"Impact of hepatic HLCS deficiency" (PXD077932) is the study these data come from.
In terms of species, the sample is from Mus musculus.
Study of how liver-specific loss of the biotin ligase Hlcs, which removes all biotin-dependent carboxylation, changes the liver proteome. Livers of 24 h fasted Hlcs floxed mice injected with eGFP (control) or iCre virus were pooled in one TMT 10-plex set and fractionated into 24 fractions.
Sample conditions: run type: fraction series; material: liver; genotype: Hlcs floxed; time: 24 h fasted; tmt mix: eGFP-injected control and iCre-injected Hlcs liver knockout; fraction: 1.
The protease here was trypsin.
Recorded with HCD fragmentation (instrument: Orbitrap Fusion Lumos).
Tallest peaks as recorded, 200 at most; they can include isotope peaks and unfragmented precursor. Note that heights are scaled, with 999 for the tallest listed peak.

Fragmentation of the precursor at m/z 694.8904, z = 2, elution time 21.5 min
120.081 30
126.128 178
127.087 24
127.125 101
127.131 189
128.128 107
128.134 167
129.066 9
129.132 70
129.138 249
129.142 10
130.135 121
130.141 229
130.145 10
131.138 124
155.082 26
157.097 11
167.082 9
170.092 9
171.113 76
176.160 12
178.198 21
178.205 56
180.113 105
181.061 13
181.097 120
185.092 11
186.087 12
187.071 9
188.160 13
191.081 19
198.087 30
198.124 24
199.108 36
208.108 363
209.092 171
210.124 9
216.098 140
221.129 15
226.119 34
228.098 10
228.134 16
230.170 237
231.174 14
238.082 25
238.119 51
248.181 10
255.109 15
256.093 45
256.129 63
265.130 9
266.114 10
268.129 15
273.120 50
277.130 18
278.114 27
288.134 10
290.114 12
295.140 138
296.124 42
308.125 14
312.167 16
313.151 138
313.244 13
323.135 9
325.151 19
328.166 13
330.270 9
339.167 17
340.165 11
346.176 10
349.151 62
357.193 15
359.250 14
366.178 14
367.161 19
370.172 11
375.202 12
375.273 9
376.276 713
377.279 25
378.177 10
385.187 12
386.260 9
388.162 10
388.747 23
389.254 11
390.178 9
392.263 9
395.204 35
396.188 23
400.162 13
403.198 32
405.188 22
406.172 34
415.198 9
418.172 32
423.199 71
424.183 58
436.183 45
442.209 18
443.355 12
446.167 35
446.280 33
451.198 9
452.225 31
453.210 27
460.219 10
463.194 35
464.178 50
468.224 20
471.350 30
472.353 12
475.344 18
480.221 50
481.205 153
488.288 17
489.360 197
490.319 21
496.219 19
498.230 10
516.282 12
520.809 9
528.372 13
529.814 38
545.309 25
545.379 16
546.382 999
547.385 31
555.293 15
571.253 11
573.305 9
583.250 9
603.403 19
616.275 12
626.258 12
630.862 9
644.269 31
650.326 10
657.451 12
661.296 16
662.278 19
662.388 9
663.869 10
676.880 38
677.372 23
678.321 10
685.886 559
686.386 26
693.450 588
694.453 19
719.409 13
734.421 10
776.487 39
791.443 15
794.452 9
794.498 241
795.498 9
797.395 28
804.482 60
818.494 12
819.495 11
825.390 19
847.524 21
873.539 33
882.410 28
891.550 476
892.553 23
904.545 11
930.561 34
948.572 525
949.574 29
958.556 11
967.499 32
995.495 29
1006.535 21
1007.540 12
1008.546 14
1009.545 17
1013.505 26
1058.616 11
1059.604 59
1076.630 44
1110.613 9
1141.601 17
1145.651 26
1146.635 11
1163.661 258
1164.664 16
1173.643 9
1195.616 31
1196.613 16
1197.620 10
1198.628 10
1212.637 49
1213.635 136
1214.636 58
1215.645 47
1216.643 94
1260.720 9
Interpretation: QPSQGPTFGIK(+229.16) (high)
Molecular formula: C60[13C]4H102N15[15N]O18 | Mass error: -0.0 ppm | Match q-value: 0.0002 | Protein: C-1-tetrahydrofolate synthase, cytoplasmic (Mthfd1, Q922D8) | Species: Mus musculus | Precursor neutral mass: 1387.766 Da | Order not shown by the fragments: T7-F8
Peak annotations: [(376.276, "y1"), (489.360, "y2"), (546.382, "y3"), (794.498, "y5"), (891.550, "y6"), (446.280, "y6^2+"), (948.572, "y7"), (1076.630, "y8"), (1163.661, "y9"), (1260.720, "y10"), (630.862, "y10^2+"), (226.119, "b2"), (313.151, "b3"), (498.230, "b5"), (1013.505, "b10"), (359.250, "y1-NH3"), (471.350, "y2-H2O"), (528.372, "y3-H2O"), (776.487, "y5-H2O"), (388.747, "y5-H2O^2+"), (873.539, "y6-H2O"), (930.561, "y7-H2O"), (1058.616, "y8-H2O"), (1059.604, "y8-NH3"), (529.814, "y8-H2O^2+"), (1145.651, "y9-H2O"), (1146.635, "y9-NH3"), (208.108, "b2-H2O"), (209.092, "b2-NH3"), (295.140, "b3-H2O"), (296.124, "b3-NH3"), (423.199, "b4-H2O"), (424.183, "b4-NH3"), (480.221, "b5-H2O"), (481.205, "b5-NH3"), (678.321, "b7-H2O"), (825.390, "b8-H2O"), (882.410, "b9-H2O"), (995.495, "b10-H2O"), (198.124, "a2"), (685.886, "parent-H2O^2+"), (127.087, "int GP-CO"), (155.082, "int GP"), (157.097, "int PS-CO"), (167.082, "int PS-H2O"), (171.113, "int GI"), (181.097, "int PT-H2O"), (185.092, "int PS"), (186.087, "int QG"), (198.087, "int SQ-H2O"), (199.108, "int PT"), (216.098, "int SQ"), (238.119, "int GPT-H2O"), (255.109, "int SQG-H2O"), (256.129, "int GPT"), (273.120, "int SQG"), (328.166, "int PTF-H2O"), (346.176, "int PTF"), (370.172, "int PSQG"), (403.198, "int GPTF"), (516.282, "int PTFGI"), (120.081, "F immonium"), (230.170, "tag ion"), (126.128, "tag reporter"), (127.125, "tag reporter"), (127.131, "tag reporter"), (128.128, "tag reporter"), (128.134, "tag reporter"), (129.132, "tag reporter"), (129.138, "tag reporter"), (129.142, "tag reporter"), (130.135, "tag reporter"), (130.141, "tag reporter"), (130.145, "tag reporter"), (131.138, "tag reporter"), (231.174, "tag ion 13C"), (377.279, "y1 13C"), (472.353, "y2-H2O 13C"), (547.385, "y3 13C"), (686.386, "parent-H2O^2+ 13C"), (795.498, "y5 13C"), (892.553, "y6 13C"), (949.574, "y7 13C"), (1164.664, "y9 13C")]